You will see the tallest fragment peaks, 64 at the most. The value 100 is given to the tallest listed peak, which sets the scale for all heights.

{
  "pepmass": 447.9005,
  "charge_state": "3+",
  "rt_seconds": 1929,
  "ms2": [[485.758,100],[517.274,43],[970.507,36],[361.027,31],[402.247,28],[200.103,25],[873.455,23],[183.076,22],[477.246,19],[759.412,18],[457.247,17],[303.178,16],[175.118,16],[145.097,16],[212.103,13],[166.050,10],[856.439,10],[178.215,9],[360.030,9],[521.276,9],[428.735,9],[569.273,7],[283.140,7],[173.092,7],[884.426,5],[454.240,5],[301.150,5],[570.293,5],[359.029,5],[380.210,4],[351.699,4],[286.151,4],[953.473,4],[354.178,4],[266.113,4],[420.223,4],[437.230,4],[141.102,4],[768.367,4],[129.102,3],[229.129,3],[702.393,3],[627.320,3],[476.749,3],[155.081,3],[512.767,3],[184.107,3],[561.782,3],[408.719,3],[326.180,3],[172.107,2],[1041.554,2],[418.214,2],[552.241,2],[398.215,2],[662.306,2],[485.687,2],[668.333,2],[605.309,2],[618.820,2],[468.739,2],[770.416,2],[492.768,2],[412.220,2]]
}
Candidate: AQTAPNK[GG]DVQR [0.99]
Elemental formula: C54H92N20O20
Matched intensity: 73%
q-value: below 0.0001
From protein: Alanine--tRNA ligase, cytoplasmic (AARS1, P49588)
Neutral mass: 1340.680 Da
Annotation: 145.097 (int TA-CO), 155.081 (int TA-H2O), 172.107 (a2), 173.092 (int TA), 175.118 (y1), 183.076 (b2-NH3), 184.107 (int PN-CO), 200.103 (b2), 212.103 (int PN), 283.140 (b3-H2O), 286.151 (y2-NH3), 301.150 (b3), 303.178 (y2), 354.178 (b4-H2O), 380.210 (y5²⁺), 402.247 (y3), 437.230 (y6²⁺), 454.240 (int PNK[GG]), 476.749 (y7-H2O²⁺), 477.246 (y7-NH3²⁺), 485.758 (y7²⁺), 512.767 (y8-NH3²⁺), 517.274 (y4), 521.276 (y8²⁺), 569.273 (int PNK[GG]D), 627.320 (y10-NH3²⁺), 668.333 (int PNK[GG]DV), 759.412 (y5), 873.455 (y6), 953.473 (y7-NH3), 970.507 (y7), 1041.554 (y8)

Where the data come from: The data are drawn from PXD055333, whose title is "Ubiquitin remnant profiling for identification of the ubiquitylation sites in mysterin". Sample origin: Homo sapiens. The sample: strain: HEK293T; material: cells; genotype: mysterin ATPase mutant (K2426A/K2775A) overexpression; extract: K-ε-GG ubiquitin remnant peptide enrichment. Enzyme: trypsin. Acquired on Orbitrap Fusion Lumos with HCD.